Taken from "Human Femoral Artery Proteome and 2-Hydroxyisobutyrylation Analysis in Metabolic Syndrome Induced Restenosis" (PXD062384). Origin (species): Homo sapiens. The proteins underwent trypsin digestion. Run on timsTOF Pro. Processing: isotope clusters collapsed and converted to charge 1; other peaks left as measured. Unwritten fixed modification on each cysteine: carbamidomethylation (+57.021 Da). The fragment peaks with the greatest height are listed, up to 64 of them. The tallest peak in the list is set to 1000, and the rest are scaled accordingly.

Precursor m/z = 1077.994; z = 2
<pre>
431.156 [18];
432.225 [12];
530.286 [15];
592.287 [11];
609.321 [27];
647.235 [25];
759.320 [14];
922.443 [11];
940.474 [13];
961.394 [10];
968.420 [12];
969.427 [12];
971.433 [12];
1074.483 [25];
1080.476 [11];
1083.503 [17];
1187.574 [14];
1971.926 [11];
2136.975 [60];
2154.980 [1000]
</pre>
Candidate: PSMDSEGGSLLLDEDSEVFK (confidence 0.90)
Modified residues: none; Explained intensity: 87%; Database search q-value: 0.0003; Protein match: PDZ and LIM domain protein 2 (PDLIM2, Q96JY6); Residues: 205-224; Taxon: Homo sapiens; Residues the ladder does not order: P1-D4, S5-E6, G7-L10, D13-D15, S16-K20
Peak identities: 609.32: y5; 968.42: y8; 431.16: b4; 647.24: b6; 961.39: b10; 1074.48: b11; 1187.57: b12; 592.29: y5-NH3; 2154.98: precursor; 969.43: y8 isotope